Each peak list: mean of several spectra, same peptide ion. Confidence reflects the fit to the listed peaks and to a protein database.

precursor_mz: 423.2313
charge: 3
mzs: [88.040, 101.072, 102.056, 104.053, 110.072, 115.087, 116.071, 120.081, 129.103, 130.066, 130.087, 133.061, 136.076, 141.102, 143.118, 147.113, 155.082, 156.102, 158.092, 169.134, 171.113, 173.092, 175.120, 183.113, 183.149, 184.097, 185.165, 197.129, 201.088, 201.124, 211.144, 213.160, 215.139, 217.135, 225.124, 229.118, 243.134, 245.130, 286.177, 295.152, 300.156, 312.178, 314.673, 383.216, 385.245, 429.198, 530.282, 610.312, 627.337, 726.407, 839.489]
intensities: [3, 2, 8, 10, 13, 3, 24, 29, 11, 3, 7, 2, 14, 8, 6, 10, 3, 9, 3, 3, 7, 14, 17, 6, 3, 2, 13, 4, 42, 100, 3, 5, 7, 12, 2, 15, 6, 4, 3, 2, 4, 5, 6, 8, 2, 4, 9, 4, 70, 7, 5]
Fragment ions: y1 (175.12), y2 (312.18), y3 (383.22), y4 (530.28), y5 (627.34), y6 (726.41), y7 (839.49), b2 (229.12), b3 (300.16), b4 (429.20), y1-NH3 (158.09), y2-NH3 (295.15), y5-NH3 (610.31), a1 (88.04), a2 (201.12), internal VP-CO (169.13), internal AE-CO (173.09), internal LV-CO (185.17), internal VP (197.13), internal AE (201.09), internal LV (213.16), internal EL-CO (215.14), internal PF-CO (217.14), internal EL-H2O (225.12), internal EL (243.13), internal PF (245.13), imm(E) (102.06), imm(H) (110.07), imm(F) (120.08)
Assignment: DIAELVPFAHR
Confidence: 0.99
Competing matches: n/a
Mods: none; Formula: C58H90N16O16; Source protein: 23S rRNA 5-hydroxycytidine C2501 synthase (rlhA, P76104); Position in protein: 50-60; Species: Escherichia coli

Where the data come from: Origin (species): Escherichia coli. The peptide ions were fragmented by HCD.